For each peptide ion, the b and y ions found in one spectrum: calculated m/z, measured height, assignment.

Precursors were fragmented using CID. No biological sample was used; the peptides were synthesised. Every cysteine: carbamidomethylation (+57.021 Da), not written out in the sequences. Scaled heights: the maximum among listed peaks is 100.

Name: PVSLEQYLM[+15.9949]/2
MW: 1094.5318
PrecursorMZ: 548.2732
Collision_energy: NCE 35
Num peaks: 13
166.053 26 y1
279.137 28 y2
284.160 3 b3
397.245 6 b4
442.201 87 y3
526.287 51 b5
570.259 29 y4
654.346 94 b6
699.302 5 y5
812.386 2 y6
817.409 40 b7
899.418 2 y7
930.493 100 b8

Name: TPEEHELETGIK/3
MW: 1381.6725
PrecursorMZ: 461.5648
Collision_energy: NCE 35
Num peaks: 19
147.113 3 y1
199.108 8 b2
297.630 3 b5^2
317.218 5 y3
328.150 3 b3
330.700 2 y6^2
362.151 11 b6^2
395.221 3 y7^2
418.266 15 y4
483.214 3 b8^2
528.272 7 y9^2
547.309 10 y5
562.249 3 b10^2
592.793 31 y10^2
594.252 8 b5
641.320 100 y11^2
660.393 13 y6
723.294 2 b6
789.435 5 y7

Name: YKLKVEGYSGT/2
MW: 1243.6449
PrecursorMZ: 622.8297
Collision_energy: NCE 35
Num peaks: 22
264.119 3 y3
292.166 37 b2
405.250 18 b3
427.182 2 y4
477.251 4 y9^2
484.204 8 y5
491.274 4 b8^2
533.345 16 b4
534.790 35 b9^2
541.298 20 y10^2
563.301 41 b10^2
613.246 39 y6
632.413 10 b5
712.315 15 y7
761.456 43 b6
818.477 10 b7
840.410 29 y8
953.494 100 y9
981.540 56 b8
1068.572 16 b9
1081.589 1 y10
1125.594 7 b10

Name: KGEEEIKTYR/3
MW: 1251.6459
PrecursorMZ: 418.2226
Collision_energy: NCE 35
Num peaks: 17
175.119 10 y1
284.166 10 y4^2
315.166 5 b3
338.182 7 y2
340.708 100 y5^2
343.671 5 b6^2
405.229 7 y6^2
407.719 7 b7^2
439.230 45 y3
458.243 2 b8^2
469.751 14 y7^2
534.272 10 y8^2
539.774 5 b9^2
562.783 95 y9^2
567.325 14 y4
573.251 24 b5
686.336 7 b6

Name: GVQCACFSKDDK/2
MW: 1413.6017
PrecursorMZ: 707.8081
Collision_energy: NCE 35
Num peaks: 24
262.140 43 y2
285.156 12 b3
370.185 1 y6^2
377.167 24 y3
445.186 5 b4
505.262 8 y4
516.224 8 b5
519.728 1 b9^2
565.734 16 y9^2
592.294 24 y5
629.763 60 y10^2
634.755 5 b11^2
676.254 25 b6
679.297 7 y11^2
739.362 19 y6
823.323 9 b7
899.393 36 y7
910.355 5 b8
970.430 42 y8
1038.450 7 b9
1130.460 58 y9
1153.476 100 b10
1258.519 6 y10
1268.503 32 b11

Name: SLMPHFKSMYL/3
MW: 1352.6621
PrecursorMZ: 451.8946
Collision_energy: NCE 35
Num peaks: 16
132.102 3 y1
201.123 21 b2
295.165 5 y2
321.170 1 y5^2
332.164 1 b3
394.704 2 y6^2
421.223 3 b7^2
429.217 14 b4
463.234 34 y7^2
511.760 34 y8^2
513.238 3 y4
577.280 100 y9^2
611.791 7 b10^2
633.822 7 y10^2
641.333 2 y5
788.401 2 y6

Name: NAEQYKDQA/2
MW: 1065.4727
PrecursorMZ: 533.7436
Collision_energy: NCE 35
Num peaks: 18
186.087 18 b2
218.114 2 y2
231.121 5 y4^2
315.130 18 b3
333.140 6 y3
376.682 5 y6^2
425.190 19 b7^2
441.204 18 y7^2
443.188 18 b4
461.235 21 y4
476.722 28 y8^2
489.220 100 b8^2
606.252 22 b5
624.299 32 y5
734.347 27 b6
752.357 38 y6
849.374 13 b7
881.400 33 y7